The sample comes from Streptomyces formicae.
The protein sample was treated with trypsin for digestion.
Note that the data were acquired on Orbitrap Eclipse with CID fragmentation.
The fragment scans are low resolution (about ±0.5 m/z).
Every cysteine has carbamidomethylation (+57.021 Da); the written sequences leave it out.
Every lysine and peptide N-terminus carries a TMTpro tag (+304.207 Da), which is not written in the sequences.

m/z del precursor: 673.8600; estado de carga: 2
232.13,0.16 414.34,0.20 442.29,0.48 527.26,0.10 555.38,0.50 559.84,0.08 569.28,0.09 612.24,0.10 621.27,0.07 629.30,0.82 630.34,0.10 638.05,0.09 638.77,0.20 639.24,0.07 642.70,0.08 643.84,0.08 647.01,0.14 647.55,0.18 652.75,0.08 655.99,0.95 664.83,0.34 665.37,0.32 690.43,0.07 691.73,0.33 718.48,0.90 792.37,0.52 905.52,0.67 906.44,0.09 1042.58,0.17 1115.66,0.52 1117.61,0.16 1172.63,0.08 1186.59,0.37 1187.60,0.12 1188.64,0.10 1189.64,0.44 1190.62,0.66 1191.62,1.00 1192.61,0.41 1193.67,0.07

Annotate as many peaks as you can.
232.13: y2, 629.30: y6, 792.37: y7, 905.52: y8, 442.29: b1, 555.38: b2, 718.48: b3, 1115.66: b7, 1172.63: b8, 612.24: y6-NH3, 414.34: a1, 527.26: a2, 690.43: a3, 664.83: prec-H2O 2+, 630.34: y6 13C, 906.44: y8 13C

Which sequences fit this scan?
HLYPGNEGR
How sure: high, 99%

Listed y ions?
y2, y6, y7 and y8.